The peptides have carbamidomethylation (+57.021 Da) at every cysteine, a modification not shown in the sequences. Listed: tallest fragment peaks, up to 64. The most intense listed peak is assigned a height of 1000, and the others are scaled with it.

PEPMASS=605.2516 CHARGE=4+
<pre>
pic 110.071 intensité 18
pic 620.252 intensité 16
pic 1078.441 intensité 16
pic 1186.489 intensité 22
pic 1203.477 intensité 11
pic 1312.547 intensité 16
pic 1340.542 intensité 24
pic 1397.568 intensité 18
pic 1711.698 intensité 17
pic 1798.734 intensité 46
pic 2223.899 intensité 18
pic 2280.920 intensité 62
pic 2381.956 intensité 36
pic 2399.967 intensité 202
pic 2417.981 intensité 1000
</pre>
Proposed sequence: HGSGSGHSSSHGQHGSGSS[Formyl]YSYSR
P(correct): 0.05
Close rivals: HGSGSGHSSSHGQHGSGSSYS[Formyl]YSR, probability 0.05; HGSGSGHSSSHGQHGSGSSYSYS[Formyl]R, probability 0.05; HGSGSGHSSSHGQHGSGS[Formyl]SYSYSR, probability 0.05
Fragment annotation, taking the likeliest candidate:
<pre>
pic 110.071 intensité 18 (imm H)
pic 620.252 intensité 16 (b7)
pic 1078.441 intensité 16 (y10)
pic 1186.489 intensité 22 (unassigned)
pic 1203.477 intensité 11 (b13)
pic 1312.547 intensité 16 (a14)
pic 1340.542 intensité 24 (b14)
pic 1397.568 intensité 18 (b15)
pic 1711.698 intensité 17 (y16)
pic 1798.734 intensité 46 (y17)
pic 2223.899 intensité 18 (y22)
pic 2280.920 intensité 62 (y23)
pic 2381.956 intensité 36 (unassigned)
pic 2399.967 intensité 202 (unassigned)
pic 2417.981 intensité 1000 (precursor)
</pre>

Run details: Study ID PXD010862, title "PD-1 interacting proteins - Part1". The sample analysed here came from Mus musculus. Experimental condition: material: CD4+ effector T cells; extract: Strep-Tactin affinity purification of PD-1 complexes. Enzyme used for proteolysis: trypsin. Run on Orbitrap Fusion Lumos. Fragment peaks have been charge-reduced to 1+ wherever their charge could be determined.